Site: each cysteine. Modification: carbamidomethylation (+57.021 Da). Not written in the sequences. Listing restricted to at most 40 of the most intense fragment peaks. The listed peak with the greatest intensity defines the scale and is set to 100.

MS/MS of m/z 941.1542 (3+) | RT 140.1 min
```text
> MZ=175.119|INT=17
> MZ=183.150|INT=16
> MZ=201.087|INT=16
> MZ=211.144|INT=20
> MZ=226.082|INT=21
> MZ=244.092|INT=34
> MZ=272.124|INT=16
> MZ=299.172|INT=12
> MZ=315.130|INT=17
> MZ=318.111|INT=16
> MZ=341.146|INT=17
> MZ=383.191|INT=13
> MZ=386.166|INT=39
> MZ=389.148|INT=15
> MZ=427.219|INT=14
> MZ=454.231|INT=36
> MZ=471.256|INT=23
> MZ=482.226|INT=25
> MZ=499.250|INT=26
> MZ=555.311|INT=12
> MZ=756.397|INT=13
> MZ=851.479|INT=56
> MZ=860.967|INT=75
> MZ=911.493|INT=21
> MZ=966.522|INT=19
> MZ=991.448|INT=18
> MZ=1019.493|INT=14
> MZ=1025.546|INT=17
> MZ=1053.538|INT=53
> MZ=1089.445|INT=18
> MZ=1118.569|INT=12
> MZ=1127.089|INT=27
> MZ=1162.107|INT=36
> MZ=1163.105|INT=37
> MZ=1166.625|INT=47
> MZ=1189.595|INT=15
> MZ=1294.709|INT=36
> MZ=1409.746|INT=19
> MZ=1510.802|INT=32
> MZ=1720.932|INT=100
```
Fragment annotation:
y1 +R	175.119
y7	851.479
y9 +SD	1053.538
y10 +L	1166.625
y11 +K	1294.709
y12 +D	1409.746
y13 +T	1510.802
y15 +PI	1720.932
y15(2+)	860.967
y16(2+) +T	911.493
y18(2+) +DL	1025.546
y21(2+) +AAM	1162.107
b3 +AAE	272.124
b4 +N	386.166
b5 +I	499.250
b5-17	482.226
a5	471.256
internal-PI-28	183.150
internal-AE	201.087
internal-PI	211.144
internal-EN-18	226.082
internal-EN	244.092
internal-NIA	299.172
internal-AEN	315.130
internal-AMD	318.111
internal-AAMD	389.148
internal-DLTP	427.219
internal-PITDK	555.311
Ranked matches: {"AAENIAAMDLTPITDKLSDSVMFVLR": "very high, 99%"}
Molecular formula: C123H205N31O40S2 | Calculated mass: 2820.4402 Da | Mass error: +0.2 ppm | Intensity explained: 78% | Cleavages seen: 13 of 25 | Source protein: Apolipoprotein B-100 (LOC106571178, A0A1S3M854) | Location: 3035-3060 | Taxon: Salmo salar | Neutral mass: 2820.441 Da

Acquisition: The sample comes from Salmo salar. The sample: material: blood plasma. Protease used: trypsin. Tandem mass spectra were obtained on Q Exactive.